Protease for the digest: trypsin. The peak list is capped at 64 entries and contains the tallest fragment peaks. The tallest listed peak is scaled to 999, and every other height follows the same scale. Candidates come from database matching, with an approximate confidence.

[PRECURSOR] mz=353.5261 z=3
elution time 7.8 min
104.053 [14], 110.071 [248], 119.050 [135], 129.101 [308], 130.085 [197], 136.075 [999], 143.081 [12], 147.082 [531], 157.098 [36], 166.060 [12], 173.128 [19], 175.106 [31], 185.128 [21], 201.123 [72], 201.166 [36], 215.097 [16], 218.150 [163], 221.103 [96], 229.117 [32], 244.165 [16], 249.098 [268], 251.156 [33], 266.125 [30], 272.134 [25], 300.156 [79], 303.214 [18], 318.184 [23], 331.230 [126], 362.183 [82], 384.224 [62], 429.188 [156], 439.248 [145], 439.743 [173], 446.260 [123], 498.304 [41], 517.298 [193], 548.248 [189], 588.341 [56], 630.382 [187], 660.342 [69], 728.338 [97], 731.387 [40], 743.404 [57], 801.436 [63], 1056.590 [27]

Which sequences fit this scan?
1. YQHLADLAK, 99%

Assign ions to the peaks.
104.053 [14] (?), 110.071 [248] (H immonium), 119.050 [135] (?), 129.101 [308] (y1-H2O), 130.085 [197] (y1-NH3), 136.075 [999] (Y immonium), 143.081 [12] (?), 147.082 [531] (?), 157.098 [36] (?), 166.060 [12] (?), 173.128 [19] (?), 175.106 [31] (?), 185.128 [21] (internal-LA), 201.123 [72] (y2-NH3), 201.166 [36] (?), 215.097 [16] (b3++), 218.150 [163] (y2), 221.103 [96] (?), 229.117 [32] (internal-DL), 244.165 [16] (?), 249.098 [268] (?), 251.156 [33] (?), 266.125 [30] (internal-QH), 272.134 [25] (?), 300.156 [79] (internal-LAD), 303.214 [18] (?), 318.184 [23] (?), 331.230 [126] (y3), 362.183 [82] (?), 384.224 [62] (y7++), 429.188 [156] (b3), 439.248 [145] (y8-H2O++), 439.743 [173] (y8-NH3++), 446.260 [123] (y4), 498.304 [41] (?), 517.298 [193] (y5), 548.248 [189] (?), 588.341 [56] (?), 630.382 [187] (y6), 660.342 [69] (?), 728.338 [97] (b6), 731.387 [40] (?), 743.404 [57] (?), 801.436 [63] (?), 1056.590 [27] (?)

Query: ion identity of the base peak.
m/z 136.075 corresponds to Y immonium, i.e. the immonium ion of tyrosine.